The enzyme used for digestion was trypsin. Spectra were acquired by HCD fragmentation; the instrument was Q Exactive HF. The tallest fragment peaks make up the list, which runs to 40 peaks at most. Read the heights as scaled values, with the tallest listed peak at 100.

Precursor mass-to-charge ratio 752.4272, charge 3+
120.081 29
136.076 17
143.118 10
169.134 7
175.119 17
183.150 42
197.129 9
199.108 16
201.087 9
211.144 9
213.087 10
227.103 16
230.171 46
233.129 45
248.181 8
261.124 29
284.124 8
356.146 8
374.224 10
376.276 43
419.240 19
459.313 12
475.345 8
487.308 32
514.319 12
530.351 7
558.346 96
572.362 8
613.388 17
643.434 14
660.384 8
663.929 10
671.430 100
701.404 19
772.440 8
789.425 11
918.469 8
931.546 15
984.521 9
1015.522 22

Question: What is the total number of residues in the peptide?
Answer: A total of 18 residues.

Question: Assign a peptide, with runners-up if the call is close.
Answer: (+229.16)-SGLALPYVPLPEEQLPFR [very strong]

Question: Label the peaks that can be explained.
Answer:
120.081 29 F immonium
136.076 17 Y immonium
143.118 10 n/a
169.134 7 int VP-CO
175.119 17 y1
183.150 42 int LP-CO
197.129 9 int VP
199.108 16 int PE-CO
201.087 9 n/a
211.144 9 int LP
213.087 10 n/a
227.103 16 int PE
230.171 46 whole tag
233.129 45 int PY-CO
248.181 8 n/a
261.124 29 int PY
284.124 8 n/a
356.146 8 int PEE
374.224 10 b2
376.276 43 n/a
419.240 19 y3
459.313 12 a3
475.345 8 n/a
487.308 32 b3
514.319 12 n/a
530.351 7 a4
558.346 96 b4
572.362 8 n/a
613.388 17 n/a
643.434 14 a5
660.384 8 y5
663.929 10 n/a
671.430 100 b5
701.404 19 n/a
772.440 8 n/a
789.425 11 y6
918.469 8 y7
931.546 15 b7
984.521 9 n/a
1015.522 22 y8

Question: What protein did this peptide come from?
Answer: p-aminobenzoic acid synthase (EHUX00137_LOCUS26898, A0A7S3STZ0), residues 260 to 277.